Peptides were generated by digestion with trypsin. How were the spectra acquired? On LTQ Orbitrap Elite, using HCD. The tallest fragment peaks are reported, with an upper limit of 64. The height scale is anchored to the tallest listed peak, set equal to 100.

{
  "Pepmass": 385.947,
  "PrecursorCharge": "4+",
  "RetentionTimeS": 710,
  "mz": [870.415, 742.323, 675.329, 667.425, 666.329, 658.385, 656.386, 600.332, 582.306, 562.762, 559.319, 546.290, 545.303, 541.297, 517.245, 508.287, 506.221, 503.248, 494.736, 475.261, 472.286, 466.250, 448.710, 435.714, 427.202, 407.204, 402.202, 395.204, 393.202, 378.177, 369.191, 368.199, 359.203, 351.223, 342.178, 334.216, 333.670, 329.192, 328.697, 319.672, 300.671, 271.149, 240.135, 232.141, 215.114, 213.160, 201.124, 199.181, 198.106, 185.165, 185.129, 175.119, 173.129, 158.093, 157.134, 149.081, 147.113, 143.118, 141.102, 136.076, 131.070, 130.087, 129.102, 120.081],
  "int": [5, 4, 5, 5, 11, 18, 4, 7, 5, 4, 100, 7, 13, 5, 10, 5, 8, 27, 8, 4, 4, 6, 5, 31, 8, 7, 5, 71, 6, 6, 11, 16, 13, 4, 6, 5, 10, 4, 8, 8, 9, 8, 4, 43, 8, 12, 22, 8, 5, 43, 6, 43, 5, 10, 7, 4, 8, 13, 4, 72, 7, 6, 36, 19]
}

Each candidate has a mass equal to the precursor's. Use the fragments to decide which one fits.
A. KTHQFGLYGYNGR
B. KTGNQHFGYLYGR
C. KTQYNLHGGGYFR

KTGNQHFGYLYGR, labeled B. How many b and y ions match? 2 for A, 11 for B and 2 for C.

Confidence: confident
What each peak is:
ion	m/z
F immonium	120.08
Y immonium	136.08
y1-NH3	158.09
y1	175.12
y3 2+	198.11
y2-NH3	215.11
y2	232.14
b6 2+	333.67
y3-NH3	378.18
y3	395.20
b7 2+	407.20
b8-NH3 2+	427.20
b8 2+	435.71
y4	508.29
b9 2+	517.25
b6	666.33
b8	870.42